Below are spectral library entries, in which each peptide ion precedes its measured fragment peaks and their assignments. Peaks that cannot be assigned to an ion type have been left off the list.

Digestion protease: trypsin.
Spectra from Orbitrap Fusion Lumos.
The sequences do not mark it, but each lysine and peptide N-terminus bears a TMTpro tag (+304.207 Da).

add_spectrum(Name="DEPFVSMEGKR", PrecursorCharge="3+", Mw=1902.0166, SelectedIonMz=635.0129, data=[(305.215, 134, "cleaved tag"), (332.725, 153, "y3++"), (420.241, 253, "b1"), (549.282, 514, "b2"), (677.877, 490, "y9++"), (733.391, 81, "y10-H2O++"), (742.396, 352, "y10++"), (793.401, 273, "b4"), (874.454, 999, "b5-H2O"), (994.530, 96, "y6-NH3"), (1011.557, 157, "y6"), (1110.617, 81, "y7"), (1354.744, 261, "y9")])
Assignment confidence: confident, 98%

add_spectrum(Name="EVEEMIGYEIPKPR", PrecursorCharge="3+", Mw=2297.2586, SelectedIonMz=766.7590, data=[(221.091, 101, "int GY"), (255.145, 90, "y2-NH3"), (272.171, 127, "y2"), (305.214, 108, "cleaved tag"), (350.135, 88, "int GYE"), (358.162, 104, "int VEE"), (401.266, 353, "y4++"), (434.256, 434, "b1"), (457.808, 336, "y5++"), (530.362, 109, "int PK"), (533.325, 213, "b2"), (632.371, 207, "y8++"), (662.368, 271, "b3"), (688.916, 122, "y9++"), (784.499, 260, "y4-NH3"), (791.409, 906, "b4"), (801.523, 999, "y4"), (894.452, 85, "a5"), (914.608, 360, "y5"), (922.452, 721, "b5"), (933.006, 268, "y13++"), (1043.651, 317, "y6"), (1092.551, 333, "b7"), (1206.721, 154, "y7"), (1255.626, 91, "b8"), (1263.735, 986, "y8"), (1376.824, 248, "y9"), (1384.655, 192, "b9"), (1497.753, 201, "b10"), (1507.852, 122, "y10"), (1636.897, 165, "y11"), (1765.927, 159, "y12"), (1865.027, 151, "y13")])
Assignment confidence: confident, 99%

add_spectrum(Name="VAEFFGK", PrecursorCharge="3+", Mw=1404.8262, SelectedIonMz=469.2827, data=[(120.081, 999, "imm. F"), (376.288, 82, "a1"), (404.284, 303, "b1"), (451.321, 217, "y1"), (475.322, 215, "b2"), (508.342, 924, "y2"), (576.369, 129, "a3"), (604.363, 924, "b3"), (655.410, 114, "y3"), (723.435, 138, "a4"), (751.431, 315, "b4")])
Assignment confidence: confident, 99%

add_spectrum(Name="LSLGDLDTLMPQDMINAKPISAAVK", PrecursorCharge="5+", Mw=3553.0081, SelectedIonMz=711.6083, data=[(226.119, 175, "int PQ"), (229.118, 77, "int DL"), (298.176, 79, "int PIS"), (305.215, 216, "cleaved tag"), (338.222, 63, "y4-NH3++"), (341.146, 528, "int PQD"), (401.167, 100, "int GDLD"), (418.299, 259, "b1"), (440.251, 96, "int PISAA"), (451.321, 841, "y1"), (472.185, 333, "int MPQD"), (487.320, 123, "b2-H2O"), (504.346, 113, "int AK"), (505.332, 193, "b2"), (550.389, 435, "y2"), (618.389, 315, "int NAK"), (621.426, 309, "y3"), (675.435, 168, "b4"), (692.463, 193, "y4"), (731.098, 123, "y15+++"), (746.992, 119, "y9++"), (747.490, 120, "y9++ isotope"), (779.493, 348, "y5"), (790.463, 999, "b5"), (804.012, 227, "y10++"), (903.546, 127, "b6"), (989.632, 517, "y7"), (1018.578, 160, "b7"), (1101.606, 280, "b8-H2O"), (1119.627, 191, "b8"), (1214.698, 78, "b9-H2O"), (1215.700, 88, "b9-H2O isotope"), (1232.701, 115, "b9")])
Assignment confidence: confident, 99%

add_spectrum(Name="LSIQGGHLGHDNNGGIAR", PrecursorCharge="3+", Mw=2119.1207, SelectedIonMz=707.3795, data=[(110.071, 399, "imm. H"), (418.299, 201, "b1"), (499.292, 825, "b7++"), (505.333, 247, "b2"), (505.745, 176, "y10++"), (618.414, 244, "b3"), (701.372, 776, "y7"), (746.485, 180, "b4"), (803.497, 200, "b5"), (816.396, 490, "y8"), (860.518, 652, "b6"), (881.450, 243, "b15++"), (953.454, 385, "y9"), (1010.472, 999, "y10"), (1123.559, 313, "y11")])
Assignment confidence: confident, 99%

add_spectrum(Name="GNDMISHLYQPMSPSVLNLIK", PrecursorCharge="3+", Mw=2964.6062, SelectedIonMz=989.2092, data=[(110.071, 378, "imm. H"), (197.103, 48, "int SH-CO"), (225.098, 47, "int SH"), (251.150, 39, "int HL"), (284.160, 41, "int PSV"), (305.215, 38, "cleaved tag"), (316.131, 83, "int PMS"), (338.182, 74, "int ISH"), (397.243, 35, "int PSVL"), (451.320, 650, "y1"), (521.258, 568, "b7-H2O++"), (530.263, 999, "b7++"), (564.404, 440, "y2"), (586.805, 790, "b8++"), (591.305, 260, "b3"), (624.370, 55, "int PSVLNL"), (668.337, 488, "b9++"), (677.487, 231, "y3"), (722.346, 324, "b4"), (732.366, 596, "b10++"), (751.949, 55, "y11++"), (791.530, 342, "y4"), (835.430, 406, "b5"), (846.411, 69, "b12++"), (880.922, 65, "b13-H2O++"), (889.929, 59, "b13++"), (894.468, 33, "a6"), (904.450, 294, "b6-H2O"), (904.614, 279, "y5"), (922.461, 747, "b6"), (973.465, 42, "b15-NH3++"), (1003.682, 58, "y6"), (1031.521, 84, "a7"), (1041.509, 70, "b7-H2O"), (1059.520, 220, "b7"), (1090.717, 54, "y7"), (1144.607, 43, "a8"), (1172.604, 155, "b8"), (1187.766, 332, "y8"), (1274.798, 117, "y9"), (1335.667, 141, "b9"), (1463.725, 202, "b10"), (1485.873, 43, "y11-NH3"), (1502.891, 347, "y11"), (1613.923, 36, "y12-NH3")])
Assignment confidence: confident, 99%